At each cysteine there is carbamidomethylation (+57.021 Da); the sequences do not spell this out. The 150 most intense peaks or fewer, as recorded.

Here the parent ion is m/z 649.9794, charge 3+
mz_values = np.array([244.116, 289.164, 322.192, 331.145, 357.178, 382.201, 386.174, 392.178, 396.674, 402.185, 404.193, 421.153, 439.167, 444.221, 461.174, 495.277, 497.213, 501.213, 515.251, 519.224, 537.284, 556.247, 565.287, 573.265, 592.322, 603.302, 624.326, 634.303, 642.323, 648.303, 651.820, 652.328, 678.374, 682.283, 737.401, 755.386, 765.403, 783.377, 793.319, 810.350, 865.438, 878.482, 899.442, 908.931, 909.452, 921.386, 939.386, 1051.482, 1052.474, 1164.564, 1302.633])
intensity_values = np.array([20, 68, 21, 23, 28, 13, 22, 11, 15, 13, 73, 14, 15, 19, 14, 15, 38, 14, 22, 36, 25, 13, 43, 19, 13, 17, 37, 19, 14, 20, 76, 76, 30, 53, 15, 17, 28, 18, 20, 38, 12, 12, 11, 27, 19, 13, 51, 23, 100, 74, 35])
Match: MSGWLAHILEQYDN[+0.9840]NR
Confidence: probable
Other contenders: none close
Modifications: deamidation on N14 | Calculated mass: 1946.8945 Da | Mass error: +11.2 ppm | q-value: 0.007 | Measured neutral mass: 1946.916 Da
What each peak is: 289.164 y2, 404.193 y3, 519.224 y4, 682.283 y5, 810.350 y6, 939.386 y7, 1052.474 y8, 1302.633 y10, 651.820 y10 2+, 865.438 y14 2+, 908.931 y15 2+, 783.377 b7, 392.178 b7 2+, 501.213 y4-H2O, 793.319 y6-NH3, 396.674 y6-H2O 2+, 921.386 y7-H2O, 322.192 internal LAH, 331.145 internal SGW, 652.328 y10 2+ isotope

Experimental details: Proteins were proteolysed with trypsin.